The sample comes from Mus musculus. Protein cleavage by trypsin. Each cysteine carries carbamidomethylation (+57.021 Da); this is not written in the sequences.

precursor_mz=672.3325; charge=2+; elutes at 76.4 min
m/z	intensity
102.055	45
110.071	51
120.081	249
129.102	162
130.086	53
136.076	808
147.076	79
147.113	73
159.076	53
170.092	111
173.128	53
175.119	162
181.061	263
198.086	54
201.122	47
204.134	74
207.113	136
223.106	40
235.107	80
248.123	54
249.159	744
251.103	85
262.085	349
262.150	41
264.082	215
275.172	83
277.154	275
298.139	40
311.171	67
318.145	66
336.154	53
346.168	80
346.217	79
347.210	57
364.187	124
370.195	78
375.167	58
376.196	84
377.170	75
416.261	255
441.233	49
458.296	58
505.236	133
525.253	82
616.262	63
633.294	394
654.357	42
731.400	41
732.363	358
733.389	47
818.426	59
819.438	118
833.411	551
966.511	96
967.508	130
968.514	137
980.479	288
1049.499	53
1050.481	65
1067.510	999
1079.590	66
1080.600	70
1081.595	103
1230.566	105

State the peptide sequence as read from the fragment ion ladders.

The precursor appears at m/z 672.3325 with charge 2+; its neutral mass is 1342.650 Da.

Reading from the C-terminal end, the y series starts at water plus a proton (19.018):
y1 175.119: +156.101 = R
y2 262.150: +87.031 = S
y3 376.196: +114.046 = N
y4 505.236: +129.040 = E
y5 633.294: +128.058 = Q
y6 732.363: +99.069 = V
y7 833.411: +101.048 = T
y8 980.479: +147.068 = F
y9 1067.510: +87.031 = S
y10 1230.566: +163.056 = Y
Delta (MH+ - last y): 113.09 = L/I

b series from the N-terminal end, starting value H+ (1.007):
b2 277.154: +276.147 = perhaps L/I + Y (order unknown)
b3 364.187: +87.033 = S

Matched to LYSFTVQENSR, 1342.652 Da calc. The steps do not tell L from I, so the letters chosen there are not shown by the ladders.

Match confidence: near certain, 99%
Ion assignments:
102.06: imm E
120.08: imm F
136.08: imm Y
173.13: internal TV-CO
175.12: y1
201.12: internal TV
207.11: internal SF-CO
223.11: internal YS-CO
235.11: internal SF
249.16: a2
251.10: internal YS
262.15: y2
277.15: b2
318.15: internal SFT-H2O
336.15: internal SFT
364.19: b3
376.20: y3
505.24: y4
525.25: y9-H2O++
616.26: y5-NH3
633.29: y5
732.36: y6
833.41: y7
980.48: y8
1049.50: y9-H2O
1050.48: y9-NH3
1067.51: y9
1230.57: y10